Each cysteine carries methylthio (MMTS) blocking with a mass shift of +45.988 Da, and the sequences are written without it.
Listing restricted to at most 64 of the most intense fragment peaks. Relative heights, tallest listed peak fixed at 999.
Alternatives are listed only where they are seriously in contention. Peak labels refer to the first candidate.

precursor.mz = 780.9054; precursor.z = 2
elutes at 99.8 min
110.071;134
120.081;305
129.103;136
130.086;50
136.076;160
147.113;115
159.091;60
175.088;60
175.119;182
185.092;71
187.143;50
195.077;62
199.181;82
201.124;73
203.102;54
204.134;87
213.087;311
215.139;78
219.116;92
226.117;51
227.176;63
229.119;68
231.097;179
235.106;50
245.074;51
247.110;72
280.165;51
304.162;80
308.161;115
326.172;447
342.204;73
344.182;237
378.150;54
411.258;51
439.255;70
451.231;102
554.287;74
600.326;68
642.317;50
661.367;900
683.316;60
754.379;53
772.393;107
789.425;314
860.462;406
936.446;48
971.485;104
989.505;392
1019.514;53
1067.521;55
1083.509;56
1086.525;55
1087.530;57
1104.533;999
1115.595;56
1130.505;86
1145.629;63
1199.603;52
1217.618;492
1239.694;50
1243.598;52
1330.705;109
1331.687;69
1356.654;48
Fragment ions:
  175.119 y_1+
  304.162 y_2+
  451.231 y_3+
  661.367 y_5+
  789.425 y_6+
  860.462 y_7+
  989.505 y_8+
  1104.533 y_9+
  1217.618 y_10+
  1330.705 y_11+
  231.097 b_2+
  344.182 b_3+
  1086.525 y_9-H2O+
  1199.603 y_10-H2O+
  213.087 b_2-H2O+
  326.172 b_3-H2O+
  439.255 b_4-H2O+
  554.287 b_5-H2O+
  203.102 a_2+
  772.393 precursor-NH3++
  187.143 internal-TL-CO
  199.181 internal-LL-CO
  201.124 internal-LD-CO
  215.139 internal-TL
  226.117 internal-QP
  227.176 internal-LL
  229.119 internal-LD
  342.204 internal-LLD
  120.081 imm F
  1087.530 y_9-H2O+ M+1
Sequence: ETLLDEAQPLFER
Probability correct: 99%
Not ruled out: n/a
Chemical formula: C69H109N17O24 | Calculated monoisotopic mass: 1559.7831 Da | Error: +8.4 ppm | Share of listed intensity explained: 73% | Bond coverage: 10 of 12 | Order not shown by the fragments: E1-T2, P9-L10

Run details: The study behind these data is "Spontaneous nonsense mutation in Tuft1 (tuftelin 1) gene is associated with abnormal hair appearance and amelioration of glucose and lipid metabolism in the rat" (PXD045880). The sample under study is from Rattus norvegicus. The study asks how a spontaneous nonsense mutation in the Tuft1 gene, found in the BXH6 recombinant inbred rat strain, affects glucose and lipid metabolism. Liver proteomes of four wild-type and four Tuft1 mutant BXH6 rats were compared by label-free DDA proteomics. Sample conditions: strain: BXH6 recombinant inbred; material: liver; genotype: wild type. The proteins were cleaved with trypsin. Instrument and fragmentation method: Orbitrap Exploris 480, HCD.